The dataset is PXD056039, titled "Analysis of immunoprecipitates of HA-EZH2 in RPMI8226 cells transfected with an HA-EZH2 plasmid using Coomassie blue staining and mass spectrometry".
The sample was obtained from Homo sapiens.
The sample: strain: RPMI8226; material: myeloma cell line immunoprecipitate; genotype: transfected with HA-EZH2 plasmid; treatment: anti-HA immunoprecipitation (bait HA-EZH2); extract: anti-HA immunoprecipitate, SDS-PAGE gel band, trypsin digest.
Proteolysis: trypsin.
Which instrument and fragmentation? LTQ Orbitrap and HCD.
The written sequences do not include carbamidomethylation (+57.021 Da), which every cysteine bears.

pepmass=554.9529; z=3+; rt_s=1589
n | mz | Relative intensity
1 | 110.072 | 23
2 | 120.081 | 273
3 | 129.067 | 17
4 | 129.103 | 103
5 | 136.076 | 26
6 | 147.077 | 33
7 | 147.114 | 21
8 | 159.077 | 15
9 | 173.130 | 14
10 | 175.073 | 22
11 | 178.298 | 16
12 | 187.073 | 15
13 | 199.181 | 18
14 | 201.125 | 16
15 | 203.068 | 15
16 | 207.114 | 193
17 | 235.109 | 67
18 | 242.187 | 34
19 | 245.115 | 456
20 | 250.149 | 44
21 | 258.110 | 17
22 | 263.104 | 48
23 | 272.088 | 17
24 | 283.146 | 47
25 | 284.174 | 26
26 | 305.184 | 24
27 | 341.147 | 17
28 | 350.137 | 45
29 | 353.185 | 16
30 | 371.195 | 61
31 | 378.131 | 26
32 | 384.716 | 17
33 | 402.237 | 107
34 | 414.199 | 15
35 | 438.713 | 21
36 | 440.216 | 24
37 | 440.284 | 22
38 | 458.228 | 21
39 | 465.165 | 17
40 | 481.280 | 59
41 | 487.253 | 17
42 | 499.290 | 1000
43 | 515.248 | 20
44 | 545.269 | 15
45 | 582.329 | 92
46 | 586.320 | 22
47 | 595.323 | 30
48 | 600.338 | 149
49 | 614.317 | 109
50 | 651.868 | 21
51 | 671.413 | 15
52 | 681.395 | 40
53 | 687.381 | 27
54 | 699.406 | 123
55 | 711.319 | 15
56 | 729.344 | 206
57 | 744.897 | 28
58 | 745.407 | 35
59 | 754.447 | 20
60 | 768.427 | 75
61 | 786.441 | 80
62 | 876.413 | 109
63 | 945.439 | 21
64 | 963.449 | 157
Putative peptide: SSDALLLHENDAIHK [strong]
Modified residues: none
Theoretical neutral mass: 1661.8373 Da
Cleavages seen: 6 of 14
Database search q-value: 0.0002
Protein match: Tubulin delta chain (TUBD1, Q9UJT1)
Protein positions: 197-211
Species: Homo sapiens
Measured neutral mass: 1661.837 Da
Order not shown by the fragments: L6-I13
Peak labels:
110.072 → immonium H
129.103 → y1-H2O
147.077 → a2
147.114 → y1
175.073 → b2
272.088 → b3-H2O
284.174 → y2
586.320 → y10-H2O 2+
595.323 → y10 2+
651.868 → y11 2+
687.381 → y12 2+
744.897 → y13 2+
Looks chimeric with: LKGEATVSFDDPPSAK, charge 3, m/z 554.62; its peaks: b2 242.187, y3 305.184, y4 402.237, b5 499.290, b6 600.338, y6 614.317, b7 699.406, y7 729.344, b8 786.441, y8 876.413, y9 963.449